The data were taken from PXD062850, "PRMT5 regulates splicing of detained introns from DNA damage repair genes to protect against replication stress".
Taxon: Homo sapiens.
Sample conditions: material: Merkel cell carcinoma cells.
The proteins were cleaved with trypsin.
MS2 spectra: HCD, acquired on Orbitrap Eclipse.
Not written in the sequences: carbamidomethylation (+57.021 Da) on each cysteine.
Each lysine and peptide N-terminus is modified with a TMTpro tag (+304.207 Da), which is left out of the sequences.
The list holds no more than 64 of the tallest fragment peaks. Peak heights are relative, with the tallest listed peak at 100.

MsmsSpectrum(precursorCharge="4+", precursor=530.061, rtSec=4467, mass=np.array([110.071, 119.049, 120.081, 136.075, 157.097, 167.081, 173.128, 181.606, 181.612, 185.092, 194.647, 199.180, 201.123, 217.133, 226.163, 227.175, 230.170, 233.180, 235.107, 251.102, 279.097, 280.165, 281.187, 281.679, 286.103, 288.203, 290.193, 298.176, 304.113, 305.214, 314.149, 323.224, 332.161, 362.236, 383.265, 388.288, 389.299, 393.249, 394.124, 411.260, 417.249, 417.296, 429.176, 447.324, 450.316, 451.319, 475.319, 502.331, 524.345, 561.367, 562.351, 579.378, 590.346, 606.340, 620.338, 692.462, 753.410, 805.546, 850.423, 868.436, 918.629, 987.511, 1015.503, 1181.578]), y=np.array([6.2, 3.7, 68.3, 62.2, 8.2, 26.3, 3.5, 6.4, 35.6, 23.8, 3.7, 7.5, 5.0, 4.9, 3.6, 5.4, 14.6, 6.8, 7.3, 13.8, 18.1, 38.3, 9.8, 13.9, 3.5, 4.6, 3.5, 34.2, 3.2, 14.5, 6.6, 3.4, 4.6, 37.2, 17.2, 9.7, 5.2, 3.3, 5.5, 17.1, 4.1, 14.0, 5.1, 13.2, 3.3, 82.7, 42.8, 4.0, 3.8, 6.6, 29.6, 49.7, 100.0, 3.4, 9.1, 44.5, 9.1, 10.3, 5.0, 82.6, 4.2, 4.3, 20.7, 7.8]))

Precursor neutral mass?
The m/z less the proton mass (1.00728), all multiplied by 4, is 2116.215 Da.

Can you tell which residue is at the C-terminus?
The residue is lysine (K).

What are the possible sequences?
GIDYDFPSLILQK - firm, 99%

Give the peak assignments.
  120.081 F immonium
  136.075 Y immonium
  157.097 internal PS-CO
  167.081 internal PS-H2O
  173.128 internal SL-CO
  185.092 internal PS
  199.180 internal LI-CO
  201.123 internal SL
  226.163 y1++
  227.175 internal LI
  251.102 internal DY-CO
  279.097 internal DY
  280.165 internal PSL-H2O
  281.679 y2-NH3++
  290.193 y2++
  298.176 internal PSL
  305.214 cleaved tag
  314.149 internal FPS-H2O
  332.161 internal FPS
  362.236 b1
  394.124 internal DYD
  411.260 internal PSLI
  447.324 a2
  451.319 y1
  475.319 b2
  524.345 internal PSLIL
  561.367 y2-H2O
  562.351 a3
  579.378 y2
  590.346 b3
  692.462 y3
  753.410 b4
  805.546 y4
  850.423 b5-H2O
  868.436 b5
  918.629 y5
  987.511 a6
  1015.503 b6
  1181.578 b8-H2O

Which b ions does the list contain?
b1, b2, b3, b4, b5 and b6.